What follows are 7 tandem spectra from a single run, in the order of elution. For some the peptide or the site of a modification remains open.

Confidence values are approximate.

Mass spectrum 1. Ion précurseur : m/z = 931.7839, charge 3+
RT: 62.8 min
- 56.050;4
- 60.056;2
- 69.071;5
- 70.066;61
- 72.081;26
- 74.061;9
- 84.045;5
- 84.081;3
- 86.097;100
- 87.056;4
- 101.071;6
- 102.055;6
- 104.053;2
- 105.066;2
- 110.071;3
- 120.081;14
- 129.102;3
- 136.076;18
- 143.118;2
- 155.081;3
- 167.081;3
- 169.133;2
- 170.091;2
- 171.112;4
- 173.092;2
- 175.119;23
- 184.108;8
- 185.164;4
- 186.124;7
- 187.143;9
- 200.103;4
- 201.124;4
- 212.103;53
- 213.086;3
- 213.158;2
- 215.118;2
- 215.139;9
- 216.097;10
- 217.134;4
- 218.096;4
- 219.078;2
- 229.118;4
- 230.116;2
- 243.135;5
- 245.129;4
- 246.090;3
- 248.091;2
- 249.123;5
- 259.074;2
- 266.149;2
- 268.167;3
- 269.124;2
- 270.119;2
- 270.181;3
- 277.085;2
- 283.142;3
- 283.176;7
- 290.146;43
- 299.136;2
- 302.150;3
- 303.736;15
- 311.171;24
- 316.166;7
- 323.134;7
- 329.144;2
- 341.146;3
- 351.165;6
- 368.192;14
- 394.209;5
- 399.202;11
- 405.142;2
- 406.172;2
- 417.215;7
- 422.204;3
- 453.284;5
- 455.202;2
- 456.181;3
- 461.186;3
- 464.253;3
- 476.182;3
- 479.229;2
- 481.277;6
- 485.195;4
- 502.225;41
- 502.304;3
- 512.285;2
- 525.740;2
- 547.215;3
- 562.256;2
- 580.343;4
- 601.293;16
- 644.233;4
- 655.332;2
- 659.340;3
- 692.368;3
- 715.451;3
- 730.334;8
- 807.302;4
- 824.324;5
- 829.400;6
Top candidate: AGAEM(+15.99)ANYPFATIEPNVGIVEVPDDR isolated at M+2 (confidence 90%)
Modified residues: oxidation on M5 | Calculated mass: 2790.3171 Da | Protein: Ribosome-binding ATPase YchF (ychF, A0A3F3H1Q0) | Location: 25-50 | Measured neutral mass: 2792.330 Da (M+2 peak) | Order taken from the database: A1-A3, N7-Y8, P9-E14, P15-I19, P23-D24
What each peak is: {"175.12": "y1", "290.15": "y2", "502.23": "y4", "601.29": "y5", "730.33": "y6", "829.40": "y7", "655.33": "y12++", "200.10": "b3", "329.14": "b4", "476.18": "b5", "547.22": "b6", "824.32": "b8", "485.20": "y4-NH3", "644.23": "b7-NH3", "807.30": "b8-NH3", "101.07": "a2", "143.12": "internal GI-CO", "155.08": "internal AT-H2O", "171.11": "internal GI", "173.09": "internal AT", "184.11": "internal PN-CO", "185.16": "internal IV-CO", "187.14": "internal TI-CO", "201.12": "internal VE-CO", "212.10": "internal PN", "213.09": "internal PD", "213.16": "internal IV", "215.14": "internal TI", "217.13": "internal PF-CO", "219.08": "internal M(+15.99)A", "229.12": "internal VE", "243.14": "internal IE", "245.13": "internal PF", "259.07": "internal EM(+15.99)-H2O", "270.18": "internal VGI", "277.09": "internal EM(+15.99)", "311.17": "internal PNV", "316.17": "internal PFA", "323.13": "internal EPN-H2O", "341.15": "internal EPN", "368.19": "internal PNVG", "405.14": "internal GAEM(+15.99)", "417.22": "internal PFAT", "479.23": "internal YPFA", "481.28": "internal PNVGI", "580.34": "internal PNVGIV", "659.34": "internal PFATIE", "70.07": "immonium P", "72.08": "immonium V", "74.06": "immonium T", "84.05": "immonium E-H2O", "86.10": "immonium L/I", "87.06": "immonium N", "102.06": "immonium E", "104.05": "immonium M", "120.08": "immonium F", "136.08": "immonium Y"}

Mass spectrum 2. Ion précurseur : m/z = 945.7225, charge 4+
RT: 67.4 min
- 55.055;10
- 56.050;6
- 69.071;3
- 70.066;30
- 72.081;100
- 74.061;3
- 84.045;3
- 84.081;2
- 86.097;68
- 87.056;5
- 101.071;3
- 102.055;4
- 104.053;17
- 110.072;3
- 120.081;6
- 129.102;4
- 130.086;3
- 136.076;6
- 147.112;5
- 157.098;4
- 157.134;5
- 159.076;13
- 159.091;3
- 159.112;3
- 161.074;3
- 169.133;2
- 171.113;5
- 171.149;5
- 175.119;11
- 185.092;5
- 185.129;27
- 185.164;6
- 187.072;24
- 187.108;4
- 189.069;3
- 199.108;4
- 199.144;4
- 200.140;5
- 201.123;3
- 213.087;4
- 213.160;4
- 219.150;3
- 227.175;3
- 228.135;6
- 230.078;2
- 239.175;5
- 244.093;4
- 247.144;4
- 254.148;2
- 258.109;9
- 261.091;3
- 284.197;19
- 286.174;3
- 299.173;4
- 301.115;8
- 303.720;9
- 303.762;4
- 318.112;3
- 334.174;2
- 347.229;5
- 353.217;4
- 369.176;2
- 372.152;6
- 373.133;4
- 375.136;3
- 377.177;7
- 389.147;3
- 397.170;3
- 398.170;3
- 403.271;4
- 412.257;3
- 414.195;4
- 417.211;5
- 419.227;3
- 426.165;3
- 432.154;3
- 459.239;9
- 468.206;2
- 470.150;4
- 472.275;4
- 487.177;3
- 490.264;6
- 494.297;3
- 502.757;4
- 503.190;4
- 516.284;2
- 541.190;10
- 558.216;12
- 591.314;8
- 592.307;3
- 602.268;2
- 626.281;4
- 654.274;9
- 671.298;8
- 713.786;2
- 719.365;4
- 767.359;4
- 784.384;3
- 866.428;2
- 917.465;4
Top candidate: DAADNALIVAGMENIDPVGVHTGDSIVVSPTQTLSDR isolated at M+2 (confidence 90%)
Modified residues: none | Calculated mass: 3776.8527 Da | Protein: Carbamoyl phosphate synthase large chain (carB, A0ABM9MYW1) | Location: 223-259 | Measured neutral mass: 3778.861 Da (M+2 peak) | Order taken from the database: D1-A2, V9-V28, P30-T31, S35-D36
What each peak is: {"175.12": "y1", "377.18": "y3", "490.26": "y4", "591.31": "y5", "719.37": "y6", "917.47": "y8", "459.24": "y8++", "502.76": "y9++", "187.07": "b2", "258.11": "b3", "373.13": "b4", "487.18": "b5", "558.22": "b6", "671.30": "b7", "784.38": "b8", "470.15": "b5-NH3", "541.19": "b6-NH3", "654.27": "b7-NH3", "767.36": "b8-NH3", "866.43": "b9-NH3", "159.08": "a2", "129.10": "internal VG-CO", "157.10": "internal VG", "157.13": "internal AL-CO", "159.11": "internal VS-CO", "161.07": "internal GM-CO", "171.11": "internal VA", "171.15": "internal VV-CO", "185.09": "internal SP", "185.13": "internal AL", "185.16": "internal IV-CO", "187.11": "internal VS", "189.07": "internal GM", "199.11": "internal PT", "199.14": "internal VV", "200.14": "internal NI-CO", "201.12": "internal SI", "213.09": "internal DP", "213.16": "internal IV", "227.18": "internal LI", "228.14": "internal NI", "230.08": "internal DN", "244.09": "internal EN", "254.15": "internal PVG", "261.09": "internal ME", "284.20": "internal IVA", "286.17": "internal VVS", "299.17": "internal NAL", "301.12": "internal ADN", "318.11": "internal GME", "353.22": "internal PVGV", "369.18": "internal DPVG", "372.15": "internal AADN", "375.14": "internal MEN", "389.15": "internal AGME", "412.26": "internal NALI", "414.20": "internal DNAL", "432.15": "internal GMEN", "70.07": "immonium P", "72.08": "immonium V", "74.06": "immonium T", "84.05": "immonium E-H2O", "86.10": "immonium L/I", "87.06": "immonium N", "101.07": "immonium Q", "102.06": "immonium E", "104.05": "immonium M", "110.07": "immonium H"}

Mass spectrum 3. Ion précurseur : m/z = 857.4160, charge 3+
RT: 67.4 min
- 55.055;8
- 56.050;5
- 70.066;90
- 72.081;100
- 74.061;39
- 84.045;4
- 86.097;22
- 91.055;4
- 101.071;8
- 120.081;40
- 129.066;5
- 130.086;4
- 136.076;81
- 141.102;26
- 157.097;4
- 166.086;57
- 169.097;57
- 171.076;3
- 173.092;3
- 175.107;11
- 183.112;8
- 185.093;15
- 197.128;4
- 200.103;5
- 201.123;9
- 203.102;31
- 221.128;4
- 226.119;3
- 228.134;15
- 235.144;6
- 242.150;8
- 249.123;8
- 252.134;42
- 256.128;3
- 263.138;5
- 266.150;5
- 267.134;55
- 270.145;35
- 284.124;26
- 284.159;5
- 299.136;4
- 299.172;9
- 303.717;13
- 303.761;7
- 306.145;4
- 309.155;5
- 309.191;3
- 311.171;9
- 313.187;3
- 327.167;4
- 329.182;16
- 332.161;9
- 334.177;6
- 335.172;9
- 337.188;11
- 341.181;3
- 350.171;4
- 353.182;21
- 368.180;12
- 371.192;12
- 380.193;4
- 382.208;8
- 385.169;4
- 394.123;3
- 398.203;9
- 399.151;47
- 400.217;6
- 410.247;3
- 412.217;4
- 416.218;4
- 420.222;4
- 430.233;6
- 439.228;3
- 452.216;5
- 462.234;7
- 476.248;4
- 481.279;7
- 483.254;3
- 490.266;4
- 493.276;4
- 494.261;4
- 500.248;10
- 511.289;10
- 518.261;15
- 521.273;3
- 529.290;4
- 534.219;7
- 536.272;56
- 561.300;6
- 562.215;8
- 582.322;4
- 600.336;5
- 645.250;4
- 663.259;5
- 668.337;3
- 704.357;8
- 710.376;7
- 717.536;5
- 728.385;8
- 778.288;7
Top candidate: GAVTSIQAVYVPADDYTDPAPATTF (confidence 85%)
Modified residues: none | Calculated mass: 2569.2224 Da | Protein: ATP synthase subunit beta (atpD, A0A3F3H0Q5) | Location: 293-317 | Measured neutral mass: 2569.226 Da | Termini: one end was not made by the enzyme | Order taken from the database: G1-A2, Q7-A8, V9-D18, P19-A20, P21-A22
What each peak is: {"166.09": "y1", "267.13": "y2", "368.18": "y3", "536.27": "y5", "704.36": "y7", "129.07": "b2", "228.13": "b3", "329.18": "b4", "416.22": "b5", "529.29": "b6", "728.39": "b8", "249.12": "y2-H2O", "350.17": "y3-H2O", "518.26": "y5-H2O", "311.17": "b4-H2O", "398.20": "b5-H2O", "511.29": "b6-H2O", "710.38": "b8-H2O", "101.07": "a2", "141.10": "internal PA-CO", "169.10": "internal PA", "173.09": "internal AT", "175.11": "internal TT-CO", "183.11": "internal VT-H2O", "185.09": "internal TT-H2O", "197.13": "internal VP", "200.10": "internal QA", "201.12": "internal VT", "203.10": "internal TT", "235.14": "internal VY-CO", "242.15": "internal IQ", "252.13": "internal PAT-H2O", "263.14": "internal VY", "266.15": "internal PAP", "270.15": "internal PAT", "284.12": "internal PAD", "299.17": "internal QAV", "313.19": "internal IQA", "334.18": "internal AVY", "337.19": "internal PAPA", "341.18": "internal APAT", "371.19": "internal PATT", "385.17": "internal TDPA", "394.12": "internal DDY", "399.15": "internal PADD", "400.22": "internal SIQA", "430.23": "internal TSIQ", "462.23": "internal QAVY", "562.22": "internal PADDY", "663.26": "internal PADDYT", "70.07": "immonium P", "72.08": "immonium V", "74.06": "immonium T", "84.05": "immonium Q-NH3", "86.10": "immonium L/I", "120.08": "immonium F", "136.08": "immonium Y"}

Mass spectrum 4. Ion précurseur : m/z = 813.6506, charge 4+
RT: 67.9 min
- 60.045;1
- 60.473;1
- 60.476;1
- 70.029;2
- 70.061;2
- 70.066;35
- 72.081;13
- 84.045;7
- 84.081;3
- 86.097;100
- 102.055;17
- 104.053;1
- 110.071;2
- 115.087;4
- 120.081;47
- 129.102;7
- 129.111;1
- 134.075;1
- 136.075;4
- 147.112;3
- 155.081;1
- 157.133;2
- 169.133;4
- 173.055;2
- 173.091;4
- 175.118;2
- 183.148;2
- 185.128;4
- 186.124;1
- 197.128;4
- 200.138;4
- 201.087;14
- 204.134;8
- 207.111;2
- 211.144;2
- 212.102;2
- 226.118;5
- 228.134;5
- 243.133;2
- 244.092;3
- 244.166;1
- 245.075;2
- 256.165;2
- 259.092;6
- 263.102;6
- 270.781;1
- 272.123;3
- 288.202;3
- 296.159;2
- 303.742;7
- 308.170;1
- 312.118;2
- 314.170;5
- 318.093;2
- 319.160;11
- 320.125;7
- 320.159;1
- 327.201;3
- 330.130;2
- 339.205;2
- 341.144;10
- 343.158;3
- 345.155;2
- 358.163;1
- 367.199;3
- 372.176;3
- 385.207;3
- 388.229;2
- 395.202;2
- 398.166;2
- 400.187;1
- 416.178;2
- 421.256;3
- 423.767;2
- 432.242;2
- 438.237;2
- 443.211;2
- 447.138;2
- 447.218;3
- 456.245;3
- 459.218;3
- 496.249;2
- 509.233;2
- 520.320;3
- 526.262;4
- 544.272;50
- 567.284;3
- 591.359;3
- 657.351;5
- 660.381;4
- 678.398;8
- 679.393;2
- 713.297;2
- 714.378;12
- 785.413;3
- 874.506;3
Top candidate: LGIHVASPVFDGASDDEIEEALAEAGLPQDGK isolated at M+1 (confidence 90%)
Modified residues: none | Calculated mass: 3249.5677 Da | Protein: DNA-directed RNA polymerase subunit beta (rpoB, A0A3F3HHE0) | Location: 981-1012 | Measured neutral mass: 3250.573 Da (M+1 peak) | Order taken from the database: L1-H4, F10-E24
What each peak is: {"147.11": "y1", "204.13": "y2", "319.16": "y3", "447.22": "y4", "544.27": "y5", "657.35": "y6", "714.38": "y7", "785.41": "y8", "421.26": "b4", "520.32": "b5", "591.36": "b6", "678.40": "b7", "388.23": "b8++", "874.51": "b9", "129.10": "y1-H2O", "186.12": "y2-H2O", "526.26": "y5-H2O", "660.38": "b7-H2O", "157.13": "internal AL-CO", "169.13": "internal PV-CO", "173.06": "internal DG", "173.09": "internal EA-CO", "183.15": "internal LP-CO", "185.13": "internal AL", "197.13": "internal PV", "201.09": "internal EA", "211.14": "internal LP", "226.12": "internal PQ", "243.13": "internal EI", "244.09": "internal QD", "245.08": "internal DE", "256.17": "internal ALA", "259.09": "internal EE", "263.10": "internal FD", "272.12": "internal AEA", "296.16": "internal EAL-H2O", "308.17": "internal GIH", "312.12": "internal EEA-H2O", "314.17": "internal EAL", "318.09": "internal SDD", "320.13": "internal FDG", "330.13": "internal EEA", "339.21": "internal LPQ", "341.14": "internal PQD", "372.18": "internal EIE", "385.21": "internal EALA", "395.20": "internal HVAS", "398.17": "internal PQDG", "443.21": "internal IEEA", "447.14": "internal SDDE", "60.05": "immonium S", "70.07": "immonium P", "72.08": "immonium V", "84.05": "immonium E-H2O", "84.08": "immonium K-NH3", "86.10": "immonium L/I", "102.06": "immonium E", "110.07": "immonium H", "120.08": "immonium F"}

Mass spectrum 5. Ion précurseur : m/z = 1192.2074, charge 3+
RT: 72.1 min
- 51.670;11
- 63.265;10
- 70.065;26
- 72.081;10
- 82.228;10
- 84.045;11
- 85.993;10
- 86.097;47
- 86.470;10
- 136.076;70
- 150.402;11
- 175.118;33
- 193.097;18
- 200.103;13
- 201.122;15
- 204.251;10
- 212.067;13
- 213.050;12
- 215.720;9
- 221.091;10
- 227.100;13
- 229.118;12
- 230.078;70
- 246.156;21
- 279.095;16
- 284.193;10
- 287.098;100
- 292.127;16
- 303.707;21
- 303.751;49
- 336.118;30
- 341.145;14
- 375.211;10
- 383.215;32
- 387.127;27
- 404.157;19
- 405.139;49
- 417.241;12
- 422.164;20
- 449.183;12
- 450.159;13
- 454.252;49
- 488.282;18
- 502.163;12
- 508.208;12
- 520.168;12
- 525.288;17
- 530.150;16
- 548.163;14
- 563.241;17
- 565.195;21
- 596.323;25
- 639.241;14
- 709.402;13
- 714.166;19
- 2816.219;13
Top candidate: DNGYDISDYQAINPEFGTMQDFDDLLAAAHAR isolated at M+1 (confidence 85%)
Modified residues: none | Calculated mass: 3572.5790 Da | Protein: Glycosidase/amylase (Phosphorylase) (AmyA) (R53137_KAKDMLNK_00062, A0ABM9MM77) | Location: 63-94 | Measured neutral mass: 3573.600 Da (M+1 peak) | Order taken from the database: D1-N2, I6-L25
What each peak is: {"175.12": "y1", "246.16": "y2", "383.22": "y3", "454.25": "y4", "525.29": "y5", "596.32": "y6", "709.40": "y7", "230.08": "b2", "287.10": "b3", "450.16": "b4", "565.20": "b5", "212.07": "b2-H2O", "213.05": "b2-NH3", "548.16": "b5-NH3", "422.16": "a4", "193.10": "internal GY-CO", "200.10": "internal QA", "201.12": "internal IS", "221.09": "internal GY", "227.10": "internal PE", "229.12": "internal DI", "279.10": "internal YD", "292.13": "internal YQ", "336.12": "internal GYD", "341.15": "internal NPE", "70.07": "immonium P", "84.05": "immonium E-H2O", "86.10": "immonium L/I", "136.08": "immonium Y"}

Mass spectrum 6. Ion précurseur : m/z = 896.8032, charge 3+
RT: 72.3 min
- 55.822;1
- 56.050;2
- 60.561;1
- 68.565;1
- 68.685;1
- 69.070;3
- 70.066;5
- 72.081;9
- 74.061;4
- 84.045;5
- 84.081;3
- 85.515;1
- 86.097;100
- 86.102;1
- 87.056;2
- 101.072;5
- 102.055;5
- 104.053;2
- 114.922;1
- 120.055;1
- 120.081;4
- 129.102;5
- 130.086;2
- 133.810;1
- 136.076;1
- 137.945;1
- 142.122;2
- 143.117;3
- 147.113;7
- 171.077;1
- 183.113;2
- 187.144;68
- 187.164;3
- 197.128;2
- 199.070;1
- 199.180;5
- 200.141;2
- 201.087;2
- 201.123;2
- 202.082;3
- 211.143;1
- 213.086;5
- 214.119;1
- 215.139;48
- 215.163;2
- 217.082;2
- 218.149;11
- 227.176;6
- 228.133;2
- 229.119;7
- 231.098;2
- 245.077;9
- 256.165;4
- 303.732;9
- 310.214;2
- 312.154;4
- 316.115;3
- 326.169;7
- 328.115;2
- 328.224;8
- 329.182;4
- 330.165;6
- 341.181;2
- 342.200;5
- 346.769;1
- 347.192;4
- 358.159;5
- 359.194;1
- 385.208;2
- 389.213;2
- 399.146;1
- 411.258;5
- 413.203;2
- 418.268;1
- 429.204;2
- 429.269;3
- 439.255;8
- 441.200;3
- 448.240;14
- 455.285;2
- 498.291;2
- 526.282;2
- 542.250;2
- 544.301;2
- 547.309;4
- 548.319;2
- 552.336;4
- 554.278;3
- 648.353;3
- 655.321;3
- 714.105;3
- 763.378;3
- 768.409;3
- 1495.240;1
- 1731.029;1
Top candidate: TILTDPDLLILDEATSNVDTVTEAK isolated at M+1 (confidence 90%)
Modified residues: none | Calculated mass: 2686.3800 Da | Measured neutral mass: 2687.388 Da (M+1 peak) | Order taken from the database: T1-I2, P6-V18
What each peak is: {"147.11": "y1", "74.06": "y1++", "218.15": "y2", "347.19": "y3", "448.24": "y4", "547.31": "y5", "648.35": "y6", "763.38": "y7", "215.14": "b2", "328.22": "b3", "429.27": "b4", "544.30": "b5", "129.10": "y1-H2O", "130.09": "y1-NH3", "200.14": "y2-H2O", "201.12": "y2-NH3", "329.18": "y3-H2O", "330.17": "y3-NH3", "197.13": "b2-H2O", "310.21": "b3-H2O", "411.26": "b4-H2O", "526.28": "b5-H2O", "187.14": "a2", "199.07": "internal TD-H2O", "199.18": "internal IL-CO", "201.09": "internal EA", "202.08": "internal SN", "213.09": "internal DP", "214.12": "internal NV", "217.08": "internal TD", "227.18": "internal IL", "229.12": "internal DL", "231.10": "internal TE", "245.08": "internal DE", "316.12": "internal DEA", "326.17": "internal PDL", "328.12": "internal DPD", "342.20": "internal DLL", "358.16": "internal LDE", "439.26": "internal PDLL", "441.20": "internal DPDL", "455.29": "internal DLLI", "552.34": "internal PDLLI", "70.07": "immonium P", "72.08": "immonium V", "84.05": "immonium E-H2O", "84.08": "immonium K-NH3", "86.10": "immonium L/I", "87.06": "immonium N", "102.06": "immonium E"}

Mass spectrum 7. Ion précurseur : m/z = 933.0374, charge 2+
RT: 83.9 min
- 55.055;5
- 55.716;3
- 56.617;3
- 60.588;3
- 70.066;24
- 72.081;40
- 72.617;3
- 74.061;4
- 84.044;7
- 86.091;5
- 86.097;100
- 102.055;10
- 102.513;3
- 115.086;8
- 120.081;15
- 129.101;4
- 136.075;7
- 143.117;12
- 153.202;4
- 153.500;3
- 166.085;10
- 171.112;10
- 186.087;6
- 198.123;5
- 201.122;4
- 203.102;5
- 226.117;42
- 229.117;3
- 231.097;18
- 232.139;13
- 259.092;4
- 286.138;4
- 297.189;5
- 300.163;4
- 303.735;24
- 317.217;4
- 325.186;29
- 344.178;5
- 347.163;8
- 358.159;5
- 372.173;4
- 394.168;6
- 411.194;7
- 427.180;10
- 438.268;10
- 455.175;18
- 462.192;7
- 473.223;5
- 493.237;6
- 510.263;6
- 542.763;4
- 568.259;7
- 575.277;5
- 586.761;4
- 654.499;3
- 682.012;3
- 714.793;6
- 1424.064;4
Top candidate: ANPQVLTLLLQVLDDGR (confidence 50%)
Measured neutral mass: 1864.060 Da
What each peak is: {"232.14": "y2", "347.16": "y3", "462.19": "y4", "575.28": "y5", "186.09": "b2", "411.19": "b4", "510.26": "b5", "394.17": "b4-NH3", "493.24": "b5-NH3", "325.19": "internal PQV", "438.27": "internal PQVL", "70.07": "immonium P", "72.08": "immonium V", "74.06": "immonium T", "84.04": "immonium Q-NH3", "86.10": "immonium L/I"}

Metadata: This sample is of Fructobacillus tropaeoli origin. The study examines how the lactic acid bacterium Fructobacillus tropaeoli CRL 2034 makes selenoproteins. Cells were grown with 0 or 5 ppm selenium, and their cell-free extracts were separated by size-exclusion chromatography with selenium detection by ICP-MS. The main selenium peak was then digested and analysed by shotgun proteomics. Cell-free extract separated by SEC (Superdex 200) with ICP-MS detection of Se; main peak collected, reduced (DTT), alkylated (iodoacetamide), trypsin digested on filter; nanoLC C18 90 min gradient, Q Exactive HF MS/MS. The enzyme used for digestion was trypsin. Measured on Q Exactive HF (HCD).